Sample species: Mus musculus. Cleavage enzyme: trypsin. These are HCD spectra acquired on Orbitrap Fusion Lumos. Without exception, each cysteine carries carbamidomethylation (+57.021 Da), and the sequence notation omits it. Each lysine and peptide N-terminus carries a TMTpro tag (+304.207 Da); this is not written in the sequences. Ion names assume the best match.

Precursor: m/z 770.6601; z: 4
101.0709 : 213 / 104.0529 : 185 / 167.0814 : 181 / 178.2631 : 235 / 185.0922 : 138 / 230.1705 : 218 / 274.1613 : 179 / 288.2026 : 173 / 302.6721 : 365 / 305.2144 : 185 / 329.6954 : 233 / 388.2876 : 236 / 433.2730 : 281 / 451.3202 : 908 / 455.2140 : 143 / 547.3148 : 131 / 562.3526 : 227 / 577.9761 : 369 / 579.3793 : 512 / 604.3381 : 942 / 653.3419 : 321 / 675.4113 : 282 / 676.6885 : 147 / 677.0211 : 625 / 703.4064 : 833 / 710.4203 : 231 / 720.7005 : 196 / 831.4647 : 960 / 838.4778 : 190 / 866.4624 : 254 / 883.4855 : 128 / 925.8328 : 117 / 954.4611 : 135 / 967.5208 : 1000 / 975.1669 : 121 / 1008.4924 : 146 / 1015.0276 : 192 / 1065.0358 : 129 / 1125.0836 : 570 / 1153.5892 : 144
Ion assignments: 101.0709 -> Q immonium, 104.0529 -> M immonium, 167.0814 -> internal-PS-H2O, 185.0922 -> internal-PS, 305.2144 -> cleaved tag, 433.2730 -> b1, 451.3202 -> y1, 547.3148 -> b2, 562.3526 -> y2-NH3, 579.3793 -> y2, 604.3381 -> b3, 675.4113 -> a4, 703.4064 -> b4, 710.4203 -> y3, 831.4647 -> b5, 838.4778 -> y5, 967.5208 -> y15^2, 1008.4924 -> b16^2, 1065.0358 -> b17^2, 1125.0836 -> y18^2
Candidate: QNGVQPSMPTAAERDEILGAMQK, probability 0.99
Calculated monoisotopic mass: 3078.6087 Da
Matched intensity: 65%
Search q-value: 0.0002
From protein: Coiled-coil-helix-coiled-coil-helix domain-containing protein 7 (Chchd7, Q8K2Q5)
Organism: Mus musculus
Residues the ladder does not order: P6-M8, P9-E16, G19-A20